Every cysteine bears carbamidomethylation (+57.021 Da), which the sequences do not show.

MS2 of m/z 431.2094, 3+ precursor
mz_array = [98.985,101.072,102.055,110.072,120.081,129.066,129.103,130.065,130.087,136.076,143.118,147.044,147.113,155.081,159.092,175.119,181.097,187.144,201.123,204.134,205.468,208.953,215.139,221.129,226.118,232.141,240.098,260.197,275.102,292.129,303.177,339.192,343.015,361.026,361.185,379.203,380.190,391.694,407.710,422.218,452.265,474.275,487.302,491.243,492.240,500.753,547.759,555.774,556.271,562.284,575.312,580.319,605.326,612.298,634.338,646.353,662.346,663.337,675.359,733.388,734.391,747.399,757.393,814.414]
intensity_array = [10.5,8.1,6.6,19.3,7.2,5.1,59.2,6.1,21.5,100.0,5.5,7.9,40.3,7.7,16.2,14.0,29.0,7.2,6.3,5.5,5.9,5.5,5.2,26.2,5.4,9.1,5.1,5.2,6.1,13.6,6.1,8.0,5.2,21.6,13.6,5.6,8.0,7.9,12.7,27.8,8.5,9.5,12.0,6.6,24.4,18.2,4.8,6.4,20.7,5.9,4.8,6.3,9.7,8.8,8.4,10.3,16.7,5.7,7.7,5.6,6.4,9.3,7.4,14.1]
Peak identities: y(1) +K (147.113); y(7) (757.393); y(7)++ (379.203); y(8) +G (814.414); y(8)++ (407.710); y(9)++ +W (500.753); b(2) +YQ (292.129); y(1)-H2O (129.103); y(1)-NH3 (130.087); y(9)-NH3++ (492.240); y(10)-H2O++ (555.774); y(10)-NH3++ (556.271); b(2)-NH3 (275.102); imm(Q) (101.072); imm(H) (110.072); imm(Y) (136.076); imm(W) (159.092)
Interpretation: YQWGGSHSNKK
Estimated probability: 0.90
Modifications: none
Elemental formula: C57H82N18O17
Precursor error: -3.2 ppm
Cleavages seen: 4 of 10
Species: Homo sapiens
Measured neutral mass: 1290.606 Da
Residues whose order the peaks leave open: Y1-Q2, G5-K10

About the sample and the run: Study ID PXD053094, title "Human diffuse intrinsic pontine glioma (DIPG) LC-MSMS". The analysed material came from Homo sapiens. Conditions of this sample: material: anti-Flag immunoprecipitate from whole-cell lysate; extract: Flag affinity pull-down, SDS-PAGE gel bands. The digest was prepared with trypsin. Mass spectrometer: Q Exactive HF. Fragmentation method: HCD.